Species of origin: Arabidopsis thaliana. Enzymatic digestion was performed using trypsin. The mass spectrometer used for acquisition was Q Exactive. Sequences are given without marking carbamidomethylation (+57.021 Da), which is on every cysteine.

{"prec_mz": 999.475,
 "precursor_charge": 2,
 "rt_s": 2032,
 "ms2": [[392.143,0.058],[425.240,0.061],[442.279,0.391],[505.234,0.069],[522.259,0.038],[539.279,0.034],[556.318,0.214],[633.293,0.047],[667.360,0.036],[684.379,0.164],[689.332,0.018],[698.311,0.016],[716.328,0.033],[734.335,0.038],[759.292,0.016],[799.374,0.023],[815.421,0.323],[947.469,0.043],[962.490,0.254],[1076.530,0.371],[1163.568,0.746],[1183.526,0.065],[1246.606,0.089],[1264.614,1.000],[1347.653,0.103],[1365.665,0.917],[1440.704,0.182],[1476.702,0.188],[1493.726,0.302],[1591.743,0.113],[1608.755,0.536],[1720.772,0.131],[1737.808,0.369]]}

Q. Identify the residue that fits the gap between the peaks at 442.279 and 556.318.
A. The gap amounts to 114.039; the matching residue is asparagine (N) at residue mass 114.043.

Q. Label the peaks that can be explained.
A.
y4	442.279
y5	556.318
y6	684.379
y7	815.421
y8	962.490
y9	1076.530
y10	1163.568
y11	1264.614
y12	1365.665
y13	1493.726
y14	1608.755
y15	1737.808
b4	505.234
b5	633.293
b6	734.335
b10	1183.526
y6-NH3	667.360
y11-H2O	1246.606
y12-H2O	1347.653
y13-NH3	1476.702
y14-NH3	1591.743
y15-NH3	1720.772
b6-H2O	716.328

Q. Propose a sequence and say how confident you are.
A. LFEDQTTSNFMQNPGIR - high